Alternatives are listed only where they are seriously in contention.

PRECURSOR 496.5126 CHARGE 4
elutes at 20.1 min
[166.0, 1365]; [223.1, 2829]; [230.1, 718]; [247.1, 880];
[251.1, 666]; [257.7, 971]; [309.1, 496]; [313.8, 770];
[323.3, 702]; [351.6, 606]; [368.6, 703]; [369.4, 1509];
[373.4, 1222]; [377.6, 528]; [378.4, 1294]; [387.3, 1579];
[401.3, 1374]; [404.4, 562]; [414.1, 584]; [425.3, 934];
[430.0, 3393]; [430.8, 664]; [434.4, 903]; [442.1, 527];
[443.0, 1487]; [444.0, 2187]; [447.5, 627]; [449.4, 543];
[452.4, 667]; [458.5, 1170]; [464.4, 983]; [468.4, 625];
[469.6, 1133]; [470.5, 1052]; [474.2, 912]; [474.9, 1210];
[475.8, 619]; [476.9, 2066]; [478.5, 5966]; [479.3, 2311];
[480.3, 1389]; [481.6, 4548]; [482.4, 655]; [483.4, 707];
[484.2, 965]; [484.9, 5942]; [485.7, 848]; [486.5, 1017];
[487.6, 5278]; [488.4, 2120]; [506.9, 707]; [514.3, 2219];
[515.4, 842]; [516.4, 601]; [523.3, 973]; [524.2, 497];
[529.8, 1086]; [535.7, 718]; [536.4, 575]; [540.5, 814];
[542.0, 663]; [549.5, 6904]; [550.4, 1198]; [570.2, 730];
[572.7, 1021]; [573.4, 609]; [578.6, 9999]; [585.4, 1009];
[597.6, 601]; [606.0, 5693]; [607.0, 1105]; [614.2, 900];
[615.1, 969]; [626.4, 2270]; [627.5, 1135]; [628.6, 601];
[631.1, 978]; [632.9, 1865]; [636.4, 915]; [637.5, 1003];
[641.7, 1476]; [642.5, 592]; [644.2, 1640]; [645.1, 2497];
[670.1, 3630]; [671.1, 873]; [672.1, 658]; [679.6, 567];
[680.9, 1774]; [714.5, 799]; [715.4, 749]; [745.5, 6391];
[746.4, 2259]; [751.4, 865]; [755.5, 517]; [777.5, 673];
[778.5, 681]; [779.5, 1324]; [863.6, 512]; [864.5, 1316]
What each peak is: 223.1 is a2; 251.1 is b2; 387.3 is b7++; 401.3 is y3; 444.0 is b8++; 549.5 is y9++; 578.6 is y15+++; 606.0 is y10++; 626.4 is y5; 627.5 is y5 isotope; 641.7 is y11++; 670.1 is y12++; 679.6 is b12++
Sequence: SYKEHGAILTEQPKPER, very high, 99%
Modified residues: none | Elemental formula: C87H139N25O28 | Error: -0.4 ppm | Explained intensity: 27% | Bond coverage: 7 of 16 | Order not shown by the fragments: S1-Y2, K3-H5, L9-Q12, P13-K14, P15-R17

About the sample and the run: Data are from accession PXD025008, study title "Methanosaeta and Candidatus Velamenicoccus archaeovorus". Protease for the digest: trypsin. Fragment spectra were generated by CID and measured on LTQ Orbitrap Velos. MS2 resolution: low (0.5 m/z tolerance).